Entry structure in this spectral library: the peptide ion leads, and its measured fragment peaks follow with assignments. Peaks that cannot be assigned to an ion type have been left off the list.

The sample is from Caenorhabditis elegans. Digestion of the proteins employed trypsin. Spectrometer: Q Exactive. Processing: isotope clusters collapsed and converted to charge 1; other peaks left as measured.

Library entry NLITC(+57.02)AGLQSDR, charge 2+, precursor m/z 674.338
158.092 | 403 (y1-NH3)
175.119 | 2961 (y1)
200.139 | 6230 (a2)
228.134 | 3628 (b2)
341.218 | 2654 (b3)
505.240 | 708 (y4)
746.376 | 1427 (y7)
906.409 | 2993 (y8)
1007.456 | 9999 (y9)
Match probability: 99%

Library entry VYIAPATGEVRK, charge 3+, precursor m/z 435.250
147.113 | 5222 (y1)
212.103 | 1418 (int(ATG-H2O))
230.113 | 868 (int(ATG))
235.144 | 7181 (a2)
240.134 | 1705 (int(APA))
263.139 | 2015 (b2)
429.245 | 9999 (y8 2+)
588.346 | 1755 (y5)
689.393 | 4318 (y6)
760.432 | 2621 (y7)
839.472 | 2791 (y8-H2O)
857.480 | 5553 (y8)
928.521 | 3508 (y9)
Match probability: 98%

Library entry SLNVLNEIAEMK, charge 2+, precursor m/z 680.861
147.113 | 920 (y1)
173.128 | 9223 (a2)
186.123 | 4633 (int(NV-CO))
201.123 | 4108 (b2)
214.118 | 2090 (int(NV))
228.133 | 825 (int(LN))
278.153 | 845 (y2)
314.171 | 315 (int(EIA))
315.164 | 5766 (b3)
327.205 | 351 (int(LNV))
357.176 | 564 (int(LNE))
386.239 | 763 (a4)
389.188 | 740 (y3-H2O)
407.197 | 683 (y3)
414.233 | 1044 (b4)
478.231 | 2280 (y4)
591.320 | 756 (y5)
834.399 | 7133 (y7)
947.486 | 9999 (y8)
1046.560 | 1142 (y9)
1160.594 | 2676 (y10)
Match probability: 99%